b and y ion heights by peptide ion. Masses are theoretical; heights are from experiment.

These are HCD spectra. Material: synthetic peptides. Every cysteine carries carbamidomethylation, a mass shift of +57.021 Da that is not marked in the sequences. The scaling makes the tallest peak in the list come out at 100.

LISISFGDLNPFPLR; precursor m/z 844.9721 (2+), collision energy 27
175.119 8 y1
227.175 42 b2
288.203 3 y2
314.207 41 b3
385.256 62 y3
427.292 5 b4
514.324 11 b5
532.324 7 y4
588.314 8 y10(2+)
629.377 98 y5
631.830 8 y11(2+)
661.392 3 b6
688.372 7 y12(2+)
718.413 1 b7
731.888 10 y13(2+)
743.420 48 y6
788.430 3 y14(2+)
833.440 9 b8
856.504 29 y7
946.524 3 b9
971.531 20 y8
1028.552 92 y9
1060.567 8 b10
1175.621 63 y10
1262.653 100 y11
1304.688 3 b12
1375.737 12 y12
1462.769 34 y13

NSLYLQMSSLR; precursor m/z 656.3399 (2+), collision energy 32
175.119 17 y1
202.082 33 b2
288.203 4 y2
297.157 25 y5(2+)
315.166 62 b3
375.235 7 y3
462.267 17 y4
478.230 8 b4
591.314 2 b5
593.308 36 y5
721.366 59 y6
834.450 89 y7
997.514 100 y8
1110.598 24 y9
1197.630 2 y10

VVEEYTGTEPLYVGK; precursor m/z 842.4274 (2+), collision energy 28
147.113 8 y1
199.144 53 b2
204.134 60 y2
303.203 26 y3
328.187 24 b3
457.229 43 b4
466.266 21 y4
620.293 12 b5
676.403 50 y6
721.340 100 b6
743.359 10 y13(2+)
792.893 14 y14(2+)
963.515 88 y9
1064.562 78 y10
1218.589 12 b11
1227.626 43 y11
1356.668 23 y12
1485.711 23 y13

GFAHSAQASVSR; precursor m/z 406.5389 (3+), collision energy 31
175.119 34 y1
205.097 9 b2
262.151 46 y2
361.219 50 y3
413.193 7 b4
448.251 100 y4
471.741 6 y9(2+)
500.225 10 b5
519.289 67 y5
571.262 16 b6
699.321 18 b7
770.358 7 b8
805.416 12 y8

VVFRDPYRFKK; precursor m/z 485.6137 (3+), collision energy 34
147.113 17 y1
199.144 7 b2
275.208 1 y2
371.224 1 y5(2+)
419.750 53 y6(2+)
422.276 2 y3
477.264 2 y7(2+)
502.314 5 b4
517.283 4 b8(2+)
555.314 2 y8(2+)
578.377 5 y4
590.817 2 b9(2+)
617.341 100 b5
628.849 47 y9(2+)
654.864 27 b10(2+)
678.383 49 y10(2+)
741.441 13 y5
838.493 16 y6
953.520 3 y7

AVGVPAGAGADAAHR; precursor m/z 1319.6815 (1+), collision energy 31
175.119 19 y1
228.134 1 b3
312.178 5 y2
327.203 1 b4
383.215 4 y3
454.252 100 y4
569.279 4 y5
640.316 1 y6
697.338 3 y7
768.375 3 y8
825.396 2 y9
866.437 2 b11
937.474 2 b12
993.486 9 y11
1008.511 5 b13
1092.554 2 y12
1145.570 17 b14
1149.576 2 y13
1248.644 1 y14

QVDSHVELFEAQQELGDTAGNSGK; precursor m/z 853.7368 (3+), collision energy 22
147.113 2 y1
204.134 8 y2
228.134 4 b2
291.166 11 y3
343.161 1 b3
405.209 4 y4
454.727 2 b8(2+)
460.228 3 y10(2+)
462.231 19 y5
524.749 2 y11(2+)
528.261 5 b9(2+)
533.268 12 y6
567.252 1 b5
588.778 9 y12(2+)
592.783 17 b10(2+)
628.301 15 b11(2+)
634.315 15 y7
652.807 6 y13(2+)
666.321 5 b6
688.326 6 y14(2+)
692.331 19 b12(2+)
749.342 20 y8
752.847 4 y15(2+)
756.360 25 b13(2+)
795.363 8 b7
806.364 100 y9
820.881 50 b14(2+)
826.382 6 y16(2+)
877.423 22 b15(2+)
905.934 5 b16(2+)
908.447 13 b8
919.448 50 y10
963.447 3 b17(2+)
1013.971 4 b18(2+)
1048.491 30 y11
1049.490 19 b19(2+)
1055.516 14 b9
1135.022 3 b21(2+)
1166.538 2 y22(2+)
1176.549 19 y12
1178.538 4 b22(2+)
1184.558 14 b10
1255.595 13 b11
1304.608 4 y13
1375.645 2 y14
1383.654 9 b12
1511.713 1 b13

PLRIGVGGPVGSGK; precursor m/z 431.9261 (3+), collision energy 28
147.113 8 y1
184.126 3 b3(2+)
204.134 13 y2
211.144 3 b2
224.132 1 y5(2+)
240.668 2 b4(2+)
269.179 23 b5(2+)
272.658 100 y6(2+)
291.166 11 y3
301.169 18 y7(2+)
318.713 16 b6(2+)
329.680 5 y8(2+)
347.224 9 b7(2+)
348.188 69 y4
367.245 7 b3
375.735 17 b8(2+)
379.214 1 y9(2+)
424.261 14 b9(2+)
447.256 35 y5
473.795 4 b10(2+)
480.329 2 b4
502.306 2 b11(2+)
537.351 35 b5
542.317 31 y12(2+)
544.309 34 y6
545.822 1 b12(2+)
574.333 1 b13(2+)
598.859 80 y13(2+)
601.330 13 y7
636.419 22 b6
658.352 42 y8
693.441 14 b7
750.462 41 b8
757.420 2 y9
814.442 2 y10
927.526 1 y11
946.583 1 b10
1003.605 1 b11

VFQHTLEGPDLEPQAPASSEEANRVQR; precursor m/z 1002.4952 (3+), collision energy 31
175.119 8 y1
247.144 6 b2
372.217 2 y6(2+)
375.203 9 b3
436.738 4 y7(2+)
512.262 18 b4
544.776 1 y9(2+)
588.292 2 y10(2+)
613.309 22 b5
623.810 1 y11(2+)
672.337 24 y12(2+)
707.855 9 y13(2+)
726.393 16 b6
820.411 82 y15(2+)
855.436 26 b7
884.932 9 y16(2+)
912.457 11 b8
941.474 57 y17(2+)
998.988 4 y18(2+)
1002.987 56 b19(2+)
1047.514 48 y19(2+)
1067.508 6 b20(2+)
1076.025 100 y20(2+)
1124.537 7 b10
1132.029 16 b21(2+)
1140.546 50 y21(2+)
1197.088 51 y22(2+)
1247.612 57 y23(2+)
1316.141 20 y24(2+)
1343.666 4 y12
1366.664 8 b12
1380.171 2 y25(2+)

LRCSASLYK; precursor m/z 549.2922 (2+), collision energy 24
147.113 53 y1
270.192 2 b2
310.176 53 y2
338.166 1 b6(2+)
394.708 6 b7(2+)
423.260 6 y3
430.223 1 b3
476.239 8 b8(2+)
510.292 6 y4
588.292 6 b5
675.324 19 b6
788.408 100 b7
828.392 10 y7
951.472 87 b8

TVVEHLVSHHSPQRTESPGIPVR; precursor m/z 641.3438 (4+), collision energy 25
175.119 1 y1
201.123 7 b2
300.192 1 b3
319.703 1 y6(2+)
371.240 1 y3
429.234 1 b4
501.772 1 b9(2+)
520.946 3 y14(3+)
556.315 1 y10(2+)
566.293 1 b5
566.633 1 y15(3+)
570.301 2 b15(3+)
570.301 2 b10(2+)
595.643 1 y16(3+)
613.315 1 b16(3+)
613.817 2 b11(2+)
628.666 1 y17(3+)
638.398 1 y6
642.326 100 b17(3+)
666.361 2 y18(3+)
668.870 4 y12(2+)
674.677 1 b18(3+)
679.377 1 b6
712.047 5 y19(3+)
712.386 9 y13(2+)
731.378 1 b20(3+)
755.061 4 y20(3+)
778.446 1 b7
780.916 1 y14(2+)
788.084 17 y21(3+)
821.107 1 y22(3+)
892.961 1 y16(2+)
942.495 1 y17(2+)
1002.537 1 b9
1040.022 1 b19(2+)